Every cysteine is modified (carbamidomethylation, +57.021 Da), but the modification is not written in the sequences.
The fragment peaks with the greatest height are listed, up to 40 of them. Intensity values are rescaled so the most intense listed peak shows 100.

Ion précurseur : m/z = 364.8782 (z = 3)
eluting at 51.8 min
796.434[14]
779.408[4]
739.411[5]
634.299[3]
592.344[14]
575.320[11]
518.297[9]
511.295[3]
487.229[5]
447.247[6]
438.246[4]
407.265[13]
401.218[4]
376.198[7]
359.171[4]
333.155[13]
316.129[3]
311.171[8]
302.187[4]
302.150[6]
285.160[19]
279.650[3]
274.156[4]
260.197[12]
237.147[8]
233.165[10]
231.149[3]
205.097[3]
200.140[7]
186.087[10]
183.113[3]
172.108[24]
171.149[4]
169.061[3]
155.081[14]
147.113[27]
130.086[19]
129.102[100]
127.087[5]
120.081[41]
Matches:
#1 AKPGFGQFIK (prob. 0.99)
Modified residues: none | Molecular formula: C53H81N13O12 | Theoretical neutral mass: 1091.6128 Da | Error: +0.0 ppm | Explained intensity: 77% | Bond coverage: 8 of 9 | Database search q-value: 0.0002 | Neutral mass: 1091.613 Da | Residues whose order the peaks leave open: G6-Q7
Annotated peaks:
796.434[14] y7
779.408[4] y7-NH3
739.411[5] y6
634.299[3] internal PGFGQF
592.344[14] y5
575.320[11] y5-NH3
518.297[9] y4-NH3
511.295[3] y9^2+
487.229[5] internal PGFGQ
447.247[6] y8^2+
438.246[4] ?
407.265[13] y3
401.218[4] ?
376.198[7] ?
359.171[4] internal PGFG
333.155[13] internal FGQ
316.129[3] ?
311.171[8] ?
302.187[4] ?
302.150[6] internal PGF
285.160[19] ?
279.650[3] ?
274.156[4] ?
260.197[12] y2
237.147[8] ?
233.165[10] ?
231.149[3] ?
205.097[3] internal GF
200.140[7] b2
186.087[10] internal GQ
183.113[3] b2-NH3
172.108[24] ?
171.149[4] ?
169.061[3] ?
155.081[14] internal PG
147.113[27] y1
130.086[19] y1-NH3
129.102[100] y1-H2O
127.087[5] internal PG-CO
120.081[41] immonium F

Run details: For digestion, trypsin was used. Acquisition details: instrument Orbitrap Exploris 480, fragmentation HCD.